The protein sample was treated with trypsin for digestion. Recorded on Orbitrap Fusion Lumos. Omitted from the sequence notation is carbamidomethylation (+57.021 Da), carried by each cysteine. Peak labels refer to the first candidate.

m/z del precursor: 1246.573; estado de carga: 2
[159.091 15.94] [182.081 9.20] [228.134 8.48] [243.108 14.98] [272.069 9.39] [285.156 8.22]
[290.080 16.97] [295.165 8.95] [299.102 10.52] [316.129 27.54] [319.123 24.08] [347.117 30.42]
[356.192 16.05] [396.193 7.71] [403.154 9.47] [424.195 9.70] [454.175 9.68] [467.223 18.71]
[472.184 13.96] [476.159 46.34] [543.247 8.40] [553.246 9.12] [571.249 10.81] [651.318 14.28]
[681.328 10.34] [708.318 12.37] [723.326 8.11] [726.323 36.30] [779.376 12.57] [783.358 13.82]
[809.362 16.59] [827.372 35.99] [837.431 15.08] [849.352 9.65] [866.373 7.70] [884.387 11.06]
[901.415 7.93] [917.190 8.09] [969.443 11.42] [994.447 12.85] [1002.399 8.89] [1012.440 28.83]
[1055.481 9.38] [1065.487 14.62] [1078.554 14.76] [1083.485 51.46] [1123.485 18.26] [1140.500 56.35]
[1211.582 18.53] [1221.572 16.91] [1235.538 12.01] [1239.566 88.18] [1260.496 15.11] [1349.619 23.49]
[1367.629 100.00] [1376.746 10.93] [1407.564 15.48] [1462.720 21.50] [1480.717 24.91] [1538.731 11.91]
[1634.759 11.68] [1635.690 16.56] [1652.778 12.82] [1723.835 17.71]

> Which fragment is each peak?
| m/z | ion |
|---|---|
| 182.081 | y(1) +Y |
| 295.165 | y(2) +L |
| 290.080 | b(2) +EC |
| 726.323 | b(6) |
| 827.372 | b(7) +T |
| 884.387 | b(8) +G |
| 1012.440 | b(9) +Q |
| 1083.485 | b(10) +A |
| 1140.500 | b(11) +G |
| 1239.566 | b(12) +V |
| 1367.629 | b(13) +Q |
| 1480.717 | b(14) +I |
| 1235.538 | y(10)-H2O |
| 272.069 | b(2)-H2O |
| 472.184 | b(4)-H2O |
| 571.249 | b(5)-H2O |
| 708.318 | b(6)-H2O |
| 809.362 | b(7)-H2O |
| 866.373 | b(8)-H2O |
| 994.447 | b(9)-H2O |
| 1065.487 | b(10)-H2O |
| 1123.485 | b(11)-NH3 |
| 1221.572 | b(12)-H2O |
| 1349.619 | b(13)-H2O |
| 1462.720 | b(14)-H2O |
| 1634.759 | b(16)-NH3 |
| 1211.582 | a(12) |
| 228.134 | internal VQ |
| 243.108 | internal GNA |
| 285.156 | internal GVQ |
| 316.129 | internal WE |
| 319.123 | internal CW-CO |
| 347.117 | internal CW |
| 356.192 | internal QAGV |
| 424.195 | internal HTGQ |
| 476.159 | internal CWE |
| 159.091 | immonium W |

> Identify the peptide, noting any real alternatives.
ECISVHTGQAGVQIGNACWELY
Confidence in the match: 99%

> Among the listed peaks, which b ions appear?
b2, b6, b7, b8, b9, b10, b11, b12, b13 and b14.

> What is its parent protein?
Tubulin alpha chain (g.28695, A0A1B6G7P2, Cuerna arida), residues 3 to 24.

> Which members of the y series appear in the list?
y1 and y2.

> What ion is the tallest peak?
The signal at m/z 1367.629 is annotated b(13): the first 13 residues (ECISVHTGQAGVQ), charge 1+.